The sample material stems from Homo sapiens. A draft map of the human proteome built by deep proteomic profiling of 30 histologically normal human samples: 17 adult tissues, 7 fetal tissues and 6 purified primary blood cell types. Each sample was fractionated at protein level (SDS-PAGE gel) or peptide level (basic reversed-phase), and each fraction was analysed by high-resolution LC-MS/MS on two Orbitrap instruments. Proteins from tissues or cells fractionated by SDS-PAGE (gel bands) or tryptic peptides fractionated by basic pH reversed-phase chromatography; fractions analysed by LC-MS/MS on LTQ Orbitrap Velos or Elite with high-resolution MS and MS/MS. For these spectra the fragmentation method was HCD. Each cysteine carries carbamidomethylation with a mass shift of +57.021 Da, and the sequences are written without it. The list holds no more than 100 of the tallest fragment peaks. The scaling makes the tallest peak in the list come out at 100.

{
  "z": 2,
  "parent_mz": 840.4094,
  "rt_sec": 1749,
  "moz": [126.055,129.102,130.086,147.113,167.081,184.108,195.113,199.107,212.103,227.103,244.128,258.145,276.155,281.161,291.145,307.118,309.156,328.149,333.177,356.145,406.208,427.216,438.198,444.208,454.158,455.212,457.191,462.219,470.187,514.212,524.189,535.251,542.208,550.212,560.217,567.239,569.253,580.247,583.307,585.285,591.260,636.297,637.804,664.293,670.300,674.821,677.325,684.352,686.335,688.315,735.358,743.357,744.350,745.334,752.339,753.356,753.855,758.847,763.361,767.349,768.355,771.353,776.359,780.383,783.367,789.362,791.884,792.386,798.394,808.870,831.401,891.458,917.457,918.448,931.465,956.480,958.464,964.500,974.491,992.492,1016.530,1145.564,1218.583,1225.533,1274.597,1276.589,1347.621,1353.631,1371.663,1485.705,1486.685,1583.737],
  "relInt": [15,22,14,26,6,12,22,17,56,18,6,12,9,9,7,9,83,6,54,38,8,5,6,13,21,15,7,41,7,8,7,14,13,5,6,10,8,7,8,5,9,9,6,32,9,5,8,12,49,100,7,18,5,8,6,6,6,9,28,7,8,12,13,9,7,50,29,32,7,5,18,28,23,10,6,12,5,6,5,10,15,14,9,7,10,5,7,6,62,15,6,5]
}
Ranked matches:
1) PPNPEEVKTPEEGEK [0.99]
Modified residues: none
Formula: C72H114N18O28
Monoisotopic mass: 1678.8050 Da
Precursor neutral mass: 1678.804 Da
Stretches of unproven order: none
Fragment ions: 688.315 -> y6, 309.156 -> b3, 1371.663 -> y12, 212.103 -> int PN, 333.177 -> y3, 789.362 -> y7, 686.335 -> y12 2+, 462.219 -> y4, 356.145 -> int PEE, 664.293 -> b6, 792.386 -> y14 2+ isotope, 791.884 -> y14 2+, 763.361 -> b7, 891.458 -> b8, 147.113 -> y1, 917.457 -> y8, 195.113 -> b2, 129.102 -> y1-H2O, 227.103 -> int PE, 743.357 -> y13 2+, 831.401 -> precursor-H2O 2+, 199.107 -> int TP, 455.212 -> int PEEV, 1485.705 -> y13, 1016.530 -> y9, 1145.564 -> y10, 535.251 -> b5, 130.086 -> y1-NH3, 444.208 -> y4-H2O, 542.208 -> int PEEGE, 184.108 -> int PN-CO, 258.145 -> y2-H2O, 771.353 -> y7-H2O, 684.352 -> int PEEVKT, 567.239 -> int PNPEE, 670.300 -> y6-H2O, 636.297 -> a6, 281.161 -> a3, 591.260 -> y5, 276.155 -> y2, 758.847 -> b14-NH3 2+, 677.325 -> y12-H2O 2+, 406.208 -> b4, 583.307 -> int PEEVK, 470.187 -> int NPEE, 783.367 -> y14-NH3 2+, 457.191 -> int TPEE, 291.145 -> b3-H2O, 767.349 -> b14 2+, 637.804 -> y11 2+, 328.149 -> int TPE, 438.198 -> int PNPE, 974.491 -> b9-H2O